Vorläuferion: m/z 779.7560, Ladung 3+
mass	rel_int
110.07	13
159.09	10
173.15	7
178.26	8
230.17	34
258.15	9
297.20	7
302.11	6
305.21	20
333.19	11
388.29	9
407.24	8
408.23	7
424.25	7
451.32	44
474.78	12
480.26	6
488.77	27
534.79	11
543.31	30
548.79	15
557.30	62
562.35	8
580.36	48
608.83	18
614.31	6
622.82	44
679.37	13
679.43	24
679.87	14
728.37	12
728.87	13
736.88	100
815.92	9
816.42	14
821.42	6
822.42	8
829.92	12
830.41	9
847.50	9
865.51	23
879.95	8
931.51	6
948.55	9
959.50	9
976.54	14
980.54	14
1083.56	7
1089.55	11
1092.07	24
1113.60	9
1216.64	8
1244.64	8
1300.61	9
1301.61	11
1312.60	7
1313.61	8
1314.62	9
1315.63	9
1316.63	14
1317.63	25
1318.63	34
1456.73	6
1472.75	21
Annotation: 110.07 is imm H, 159.09 is imm W, 302.11 is int DW, 305.21 is tag ion, 424.25 is b4++, 451.32 is y1, 480.26 is b5-NH3++, 488.77 is b5++, 548.79 is b6-NH3++, 557.30 is b6++, 562.35 is y2-H2O, 580.36 is y2, 614.31 is b7-NH3++, 622.82 is b7++, 679.37 is b8++, 679.43 is y3, 679.87 is b8++ iso1, 728.37 is b9-NH3++, 728.87 is b9-NH3++ iso1, 736.88 is b9++, 829.92 is b10++, 847.50 is b4, 865.51 is y4, 948.55 is a5, 976.54 is b5, 980.54 is y5, 1113.60 is b6, 1216.64 is a7, 1244.64 is b7, 1472.75 is b9
ID: RK[+304.2071]EEEHMIDWVEK[+304.2071]
Probability: 99%
Also possible: none
PTMs: a TMTpro tag on K2 and a TMTpro tag on K13; Monoisotopic mass: 2336.2444 Da; Precursor error: +0.8 ppm; Share of listed intensity explained: 60%; Bond coverage: 9 of 12; Source protein: ATP synthase peripheral stalk subunit b, mitochondrial (Atp5pb, Q9CQQ7); Position in protein: 209-221; Residues whose order the peaks leave open: R1-E4

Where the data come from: Sample species: Mus musculus. Digestion protease: trypsin. How were the spectra acquired? On Orbitrap Fusion Lumos, using HCD.